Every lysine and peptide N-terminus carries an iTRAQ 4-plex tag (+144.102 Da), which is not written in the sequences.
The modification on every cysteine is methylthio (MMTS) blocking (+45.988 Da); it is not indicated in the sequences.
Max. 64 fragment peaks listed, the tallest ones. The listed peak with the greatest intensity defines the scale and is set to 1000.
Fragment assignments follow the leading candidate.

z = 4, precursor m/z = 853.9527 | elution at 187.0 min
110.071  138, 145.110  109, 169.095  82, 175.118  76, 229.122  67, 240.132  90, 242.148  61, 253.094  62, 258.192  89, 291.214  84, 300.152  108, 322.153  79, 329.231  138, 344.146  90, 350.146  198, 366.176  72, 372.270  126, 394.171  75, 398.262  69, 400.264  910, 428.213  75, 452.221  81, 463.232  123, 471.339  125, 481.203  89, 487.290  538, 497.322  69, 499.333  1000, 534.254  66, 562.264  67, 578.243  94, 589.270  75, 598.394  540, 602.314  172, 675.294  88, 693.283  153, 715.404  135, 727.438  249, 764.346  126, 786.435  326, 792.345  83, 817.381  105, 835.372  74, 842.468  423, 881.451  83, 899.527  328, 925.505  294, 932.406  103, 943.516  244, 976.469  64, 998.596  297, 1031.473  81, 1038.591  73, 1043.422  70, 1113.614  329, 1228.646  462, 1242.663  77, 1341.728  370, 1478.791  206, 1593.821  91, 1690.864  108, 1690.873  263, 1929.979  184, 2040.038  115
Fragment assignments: b(4) = 499.33, b(3) = 400.26, b(5) = 598.39, y(4) = 487.29, y(11) = 1228.65, b(7) = 842.47, y(12) = 1341.73, b(10) = 1113.61, y(8) = 899.53, y(7) = 786.44, y(9) = 998.60, b(8)-H2O = 925.51, y(15) = 1690.87, b(6) = 727.44, b(8) = 943.52, y(13) = 1478.79, int(PDH) = 350.15, y(18) = 1929.98, y(5) = 602.31, int(PDHLDD) = 693.28, Imm-H = 110.07, b(2) = 329.23, y(6) = 715.40, a(3) = 372.27, a(4) = 471.34, y(19)-H2O = 2040.04, tag ion = 145.11, int(LGE) = 300.15, y(14) = 1593.82, int(PAA) = 240.13, int(DHLD) = 481.20, b(1) = 258.19, y(16)^2 = 881.45, int(PA) = 169.10, b(11) = 1242.66, y(1) = 175.12, int(GELQ) = 428.21, int(PAAPDH) = 589.27, b(9)-H2O = 1038.59, int(DHL) = 366.18, int(DH) = 253.09, int(LQ) = 242.15
Sequence: IAAVVEDTLGELQPAAPDHLDDVLAIDQLAR
How sure: very strong
Next best: none
PTMs: only the fixed ones | Elemental formula: C147[13C]3H246N39[15N]O50 | Error: -5.6 ppm | Matched intensity: 84% | Bonds covered: 24 of 30 | Protein match: 1-deoxy-D-xylulose 5-phosphate reductoisomerase (dxr, B5EQQ4) | Position in protein: 346-376 | Organism: Acidithiobacillus ferrooxidans | Measured neutral mass: 3411.782 Da | Order not shown by the fragments: L9-G10, L12-Q13, P14-A15, Q28-A30

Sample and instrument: Taxon: Acidithiobacillus ferrooxidans ATCC 53993. Sample conditions: strain: ATCC 53993; material: cells; itraq mix: control (114), adapted to 100 mM CdSO4 (115), 60 min shock in 75 mM CdSO4 (116). Proteolysis: trypsin. Measurements were performed with TripleTOF 5600 as the instrument.